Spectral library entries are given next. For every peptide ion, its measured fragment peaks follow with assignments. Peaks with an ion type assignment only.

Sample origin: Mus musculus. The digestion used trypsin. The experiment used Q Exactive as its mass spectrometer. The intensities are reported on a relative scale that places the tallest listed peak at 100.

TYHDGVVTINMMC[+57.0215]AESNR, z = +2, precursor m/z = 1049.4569
- 110.0717,75 "immonium H"
- 136.0757,18 "immonium Y"
- 175.1188,15 "y1"
- 237.1232,13 "a2"
- 253.0930,50 "int HD"
- 310.1130,10 "int HDG"
- 376.1938,24 "y3"
- 384.1661,15 "b3-H2O"
- 402.1772,71 "b3"
- 409.1829,30 "int HDGV"
- 505.2347,9 "y4"
- 517.2048,51 "b4"
- 574.2252,35 "b5"
- 576.2759,11 "y5"
- 645.2991,34 "a6"
- 655.2822,18 "b6-H2O"
- 673.2941,94 "b6"
- 736.3052,20 "y6"
- 754.3549,13 "b7-H2O"
- 772.3624,63 "b7"
- 855.3992,19 "b8-H2O"
- 867.3439,22 "y7"
- 873.4080,15 "b8"
- 908.4031,8 "y16-H2O 2+"
- 908.8992,12 "y16-NH3 2+"
- 917.4055,99 "y16 2+"
- 968.4836,18 "b9-H2O"
- 986.4961,16 "b9"
- 998.3821,18 "y8"
- 998.9332,8 "y17 2+"
- 1040.4575,19 "parent-H2O 2+"
- 1040.9542,40 "parent-NH3 2+"
- 1100.5336,9 "b10"
- 1112.4281,73 "y9"
- 1225.5125,39 "y10"
- 1326.5609,100 "y11"
- 1425.6300,89 "y12"
- 1524.6954,12 "y13"
- 1581.7233,41 "y14"
- 1696.7472,35 "y15"
ID confidence: 0.90

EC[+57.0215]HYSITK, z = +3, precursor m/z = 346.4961
- 101.1076,5 "immonium K"
- 102.0553,19 "a1"
- 110.0716,72 "immonium H"
- 129.1022,81 "y1-H2O"
- 130.0863,45 "y1-NH3"
- 136.0756,90 "immonium Y"
- 147.1127,65 "y1"
- 173.1284,11 "int SI-CO"
- 201.1233,7 "int SI"
- 205.0677,6 "b3-H2O 2+"
- 215.1387,7 "int IT"
- 230.1496,24 "y2-H2O"
- 248.1602,100 "y2"
- 298.0967,11 "int C[+57.0215]H"
- 301.1292,6 "int HY"
- 330.1184,11 "b5-H2O 2+"
- 361.2440,17 "y3"
- 374.7034,9 "y6 2+"
- 388.1609,5 "int HYS"
- 409.1286,56 "b3-H2O"
- 427.1389,7 "b3"
- 430.2697,5 "y4-H2O"
- 446.2067,9 "y7-NH3 2+"
- 448.2755,19 "y4"
- 454.7176,9 "y7 2+"
- 572.1916,23 "b4-H2O"
- 611.3394,9 "y5"
- 659.2239,39 "b5-H2O"
ID confidence: 0.99

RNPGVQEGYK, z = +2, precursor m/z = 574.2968
- 101.0713,10 "immonium Q"
- 102.0553,9 "immonium E"
- 112.0872,8 "immonium R-NH3"
- 129.1023,80 "y1-H2O"
- 130.0864,55 "y1-NH3"
- 136.0757,100 "immonium Y"
- 147.1127,95 "y1"
- 212.1025,7 "int NP"
- 243.1560,3 "a2"
- 254.1249,9 "b2-NH3"
- 258.1067,3 "int QE"
- 262.6501,3 "b5 2+"
- 271.1504,36 "b2"
- 292.1646,8 "y2-H2O"
- 310.1760,33 "y2"
- 326.6799,8 "b6 2+"
- 367.1981,58 "y3"
- 391.2016,14 "b7 2+"
- 419.7118,11 "b8 2+"
- 425.2264,14 "b4"
- 478.2302,10 "y4-H2O"
- 496.2400,16 "y4"
- 496.2990,14 "a5"
- 507.2672,5 "b5-NH3"
- 511.2520,3 "int PGVQE"
- 524.2946,47 "b5"
- 565.2943,14 "parent-H2O 2+"
- 565.7842,58 "parent-NH3 2+"
- 607.2753,10 "y5-NH3"
- 624.3607,9 "a6"
- 635.3304,3 "b6-NH3"
- 652.3528,49 "b6"
- 753.4021,23 "a7"
- 764.3695,3 "b7-NH3"
- 780.3866,4 "y7"
- 781.3937,56 "b7"
- 810.4188,15 "a8"
- 821.3904,10 "b8-NH3"
- 838.4164,99 "b8"
- 877.4423,30 "y8"
- 973.4852,46 "a9"
- 984.4523,6 "b9-NH3"
- 991.4885,13 "y9"
- 1001.4786,67 "b9"
ID confidence: 0.99

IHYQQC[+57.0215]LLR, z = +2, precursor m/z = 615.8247
- 110.0717,27 "immonium H"
- 136.0758,3 "immonium Y"
- 175.1188,10 "y1"
- 223.1553,13 "a2"
- 251.1502,54 "b2"
- 273.1342,6 "int HY-CO"
- 288.2033,1 "y2"
- 301.1288,9 "int HY"
- 414.2135,12 "b3"
- 542.2708,2 "b4"
- 550.7732,3 "y8-NH3 2+"
- 559.2823,55 "y8 2+"
- 561.3198,6 "y4"
- 607.3096,2 "parent-NH3 2+"
- 689.3749,10 "y5"
- 800.4115,3 "y6-NH3"
- 817.4351,31 "y6"
- 963.4767,3 "y7-NH3"
- 980.4979,100 "y7"
- 1117.5613,2 "y8"
ID confidence: 0.99

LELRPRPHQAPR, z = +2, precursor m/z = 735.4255
- 110.0714,3 "immonium H"
- 175.1190,3 "y1"
- 215.1391,1 "a2"
- 243.1348,1 "b2"
- 272.1714,5 "y2"
- 471.2655,1 "y4"
- 512.3188,5 "b4"
- 555.8109,1 "b9-NH3 2+"
- 557.8190,1 "y9 2+"
- 605.8497,10 "y10-NH3 2+"
- 614.3620,52 "y10 2+"
- 726.4230,18 "parent-H2O 2+"
- 726.9129,100 "parent-NH3 2+"
- 765.4759,4 "b6"
- 941.5048,3 "y8-NH3"
- 958.5250,6 "y8"
ID confidence: 0.99